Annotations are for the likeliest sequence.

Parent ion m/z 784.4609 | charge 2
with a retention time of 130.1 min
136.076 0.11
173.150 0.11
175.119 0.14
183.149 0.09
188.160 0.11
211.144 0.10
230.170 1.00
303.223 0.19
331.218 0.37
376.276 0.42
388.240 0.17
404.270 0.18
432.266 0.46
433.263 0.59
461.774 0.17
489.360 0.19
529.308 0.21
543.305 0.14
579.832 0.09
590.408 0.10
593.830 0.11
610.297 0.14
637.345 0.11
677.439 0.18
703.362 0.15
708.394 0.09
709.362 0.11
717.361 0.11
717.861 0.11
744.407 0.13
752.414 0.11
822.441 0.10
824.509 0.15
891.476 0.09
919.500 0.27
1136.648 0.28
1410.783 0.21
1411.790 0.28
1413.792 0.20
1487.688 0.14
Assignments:
y1 +K(+229.16): 376.276
y2 +L: 489.360
y3 +T: 590.408
y4 +S: 677.439
y5 +F: 824.509
y8 +PSQ: 1136.648
b1 +(+229.16)-T: 331.218
b2 +T: 432.266
b5 +PSQ: 744.407
b6 +F: 891.476
a1: 303.223
a2: 404.270
tag ion: 230.170
Possible peptides:
* (+229.16)-TTPSQFSTLK(+229.16) (99%)
Elemental formula: C65[13C]8H120N14[15N]2O21
Calculated mass: 1566.9023 Da
Precursor error: +3.2 ppm
Bonds covered: 7 of 9
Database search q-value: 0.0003
Protein: Nipped-B-like protein (NIPBL, Q6KC79)
Location: 1733-1742
Neutral mass: 1566.907 Da
Order not fixed by the main ion series: P3-Q5
Further peaks fit a co-eluting peptide: (+229.16)-K(+229.16)YDGYTSC(+57.02)PLVTGYNR (3+, m/z 784.74): y1 175.119, y5 610.297, y6 709.362, y7 822.441, y8 919.500, y13 1487.688

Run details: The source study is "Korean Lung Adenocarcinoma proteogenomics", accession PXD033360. The sample originates from Homo sapiens. Recorded for this sample: material: lung tissue; clinical group: never-smoker lung adenocarcinoma without EGFR or ALK alteration; extract: tryptic peptides, high-pH reversed-phase fraction, global proteome; fraction: 12. Cleavage enzyme: trypsin. For these measurements the instrument was Q Exactive and fragmentation was done by HCD.